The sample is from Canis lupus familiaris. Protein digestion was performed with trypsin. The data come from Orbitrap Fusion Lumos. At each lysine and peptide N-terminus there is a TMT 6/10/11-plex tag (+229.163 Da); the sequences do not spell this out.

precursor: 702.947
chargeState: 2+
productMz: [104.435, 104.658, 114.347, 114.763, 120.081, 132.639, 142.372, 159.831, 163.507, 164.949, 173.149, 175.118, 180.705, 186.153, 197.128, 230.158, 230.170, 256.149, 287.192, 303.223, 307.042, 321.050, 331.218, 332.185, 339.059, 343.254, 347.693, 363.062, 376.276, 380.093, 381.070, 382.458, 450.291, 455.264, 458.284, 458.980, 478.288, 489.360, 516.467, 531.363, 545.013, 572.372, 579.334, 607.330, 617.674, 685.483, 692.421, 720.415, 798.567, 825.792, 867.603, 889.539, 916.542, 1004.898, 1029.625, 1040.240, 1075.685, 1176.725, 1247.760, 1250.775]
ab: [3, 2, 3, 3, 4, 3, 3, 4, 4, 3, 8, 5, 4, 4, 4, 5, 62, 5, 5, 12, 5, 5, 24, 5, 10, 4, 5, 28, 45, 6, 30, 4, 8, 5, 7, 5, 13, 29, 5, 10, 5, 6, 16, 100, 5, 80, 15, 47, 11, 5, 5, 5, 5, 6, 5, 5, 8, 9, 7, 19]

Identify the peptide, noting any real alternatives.
TFEIPVIK [98%]

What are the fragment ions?
immonium F 120.081
internal PV 197.128
whole tag 230.170
a1 303.223
b1 331.218
y1 376.276
a2 450.291
b2 478.288
y2 489.360
a3 579.334
b3 607.330
y4 685.483
a4 692.421
b4 720.415
y5 798.567
b6 916.542
b7 1029.625

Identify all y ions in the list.
y1, y2, y4 and y5.

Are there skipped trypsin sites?
No.